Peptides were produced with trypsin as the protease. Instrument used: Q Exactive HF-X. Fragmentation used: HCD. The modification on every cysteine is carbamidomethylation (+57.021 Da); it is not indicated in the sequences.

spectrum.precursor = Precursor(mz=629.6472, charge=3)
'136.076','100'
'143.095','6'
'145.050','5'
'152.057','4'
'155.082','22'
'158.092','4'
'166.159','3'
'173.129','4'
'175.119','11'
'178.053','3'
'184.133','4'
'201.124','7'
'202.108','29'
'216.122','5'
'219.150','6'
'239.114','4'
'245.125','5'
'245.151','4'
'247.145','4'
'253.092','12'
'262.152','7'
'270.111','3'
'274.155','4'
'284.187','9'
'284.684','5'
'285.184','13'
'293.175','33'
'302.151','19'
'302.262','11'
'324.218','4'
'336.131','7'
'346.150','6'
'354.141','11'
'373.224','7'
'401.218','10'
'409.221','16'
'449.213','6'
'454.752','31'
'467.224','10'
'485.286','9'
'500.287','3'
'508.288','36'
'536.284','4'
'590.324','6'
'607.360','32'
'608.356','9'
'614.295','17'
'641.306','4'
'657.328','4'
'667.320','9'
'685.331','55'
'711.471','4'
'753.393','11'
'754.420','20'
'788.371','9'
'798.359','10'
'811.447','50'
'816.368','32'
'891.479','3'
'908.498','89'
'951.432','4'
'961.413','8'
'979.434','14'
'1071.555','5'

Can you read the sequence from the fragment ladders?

The precursor is at m/z 629.6472, its charge is 3+, and its neutral mass is 1885.920 Da.

y series (read from the C-terminus; start 19.018, water plus a proton):
y1 175.119: +156.101 = R
y2 262.152: +87.033 = S
y3 409.221: +147.069 = F
y4 508.288: +99.067 = V
y5 607.360: +99.072 = V
y6 754.420: +147.060 = F
y7 811.447: +57.027 = G
y8 908.498: +97.051 = P
y9 1071.555: +163.057 = Y
Last y ion to MH+: 815.37 = a gap (residues unknown)

Starting from a proton (1.007), the b series reads from the N-terminus:
b2 253.092: +252.085 = perhaps D + H (order unknown)
b3 354.141: +101.049 = T
b4 467.224: +113.083 = L/I
b5 614.295: +147.071 = F
b6 685.331: +71.036 = A
b7 816.368: +131.037 = M
b8 979.434: +163.066 = Y

From these steps alone: [252.085 Da]TLFAMYPGFVVFSR. Leu and Ile weigh the same, so both are written L.

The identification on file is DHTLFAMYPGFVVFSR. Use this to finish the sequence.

252.085: DH, 252.086 by calculation
Total: 1885.919 Da calculated, 1885.920 Da from the precursor.

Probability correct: 99%
What each peak is: 136.076: imm. Y, 155.082: internal PG, 158.092: y1-NH3, 175.119: y1, 219.150: internal FV-CO, 239.114: internal HT, 245.125: y2-NH3, 247.145: internal FV, 253.092: b2, 262.152: y2, 302.151: internal PGF, 336.131: b3-H2O, 354.141: b3, 401.218: internal PGFV, 409.221: y3, 449.213: b4-H2O, 454.752: y8++, 467.224: b4, 500.287: internal PGFVV, 508.288: y4, 536.284: y9++, 590.324: y5-NH3, 607.360: y5, 614.295: b5, 667.320: b6-H2O, 685.331: b6, 754.420: y6, 788.371: a7, 798.359: b7-H2O, 811.447: y7, 816.368: b7, 891.479: y8-NH3, 908.498: y8, 961.413: b8-H2O, 979.434: b8, 1071.555: y9